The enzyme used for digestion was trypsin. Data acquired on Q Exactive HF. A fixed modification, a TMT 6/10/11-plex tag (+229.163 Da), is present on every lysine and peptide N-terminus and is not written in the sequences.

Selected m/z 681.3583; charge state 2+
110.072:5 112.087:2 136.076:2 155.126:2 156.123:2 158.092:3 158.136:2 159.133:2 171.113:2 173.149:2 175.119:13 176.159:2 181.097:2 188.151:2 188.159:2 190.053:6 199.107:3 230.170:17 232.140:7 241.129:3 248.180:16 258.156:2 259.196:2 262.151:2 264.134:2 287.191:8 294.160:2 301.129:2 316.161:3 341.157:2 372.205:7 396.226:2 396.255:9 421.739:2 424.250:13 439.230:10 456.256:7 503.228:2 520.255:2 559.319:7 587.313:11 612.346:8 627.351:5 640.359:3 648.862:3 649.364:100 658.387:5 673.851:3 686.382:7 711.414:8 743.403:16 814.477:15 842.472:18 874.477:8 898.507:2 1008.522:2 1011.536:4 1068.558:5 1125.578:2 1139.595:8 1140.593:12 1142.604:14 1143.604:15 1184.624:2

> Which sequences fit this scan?
GHYVGVPTM(ox)R (confidence 0.99)

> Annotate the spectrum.
110.07,immonium H
112.09,immonium R-NH3
136.08,immonium Y
158.09,y1-NH3
175.12,y1
230.17,whole tag
258.16,y2-CH4SO
259.20,a1
287.19,b1
372.21,b5^2
396.26,a2
421.74,b6^2
424.25,b2
456.26,y4-CH4SO
503.23,y4-NH3
520.26,y4
559.32,a3
587.31,b3
612.35,y6-CH4SO
649.36,precursor-CH4SO^2
658.39,a4
686.38,b4
711.41,y7-CH4SO
743.40,b5
814.48,a6
842.47,b6
874.48,y8-CH4SO
1011.54,y9-CH4SO

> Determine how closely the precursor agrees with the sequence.
Since the calculated m/z is 681.3635, the error works out to -7.6 ppm.

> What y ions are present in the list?
y1 and y4.

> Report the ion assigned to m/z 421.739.
It is b6^2 at m/z 421.739: the first 6 residues (GHYVGV), charge 2+.

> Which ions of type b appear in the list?
b1, b2, b3, b4, b5 and b6.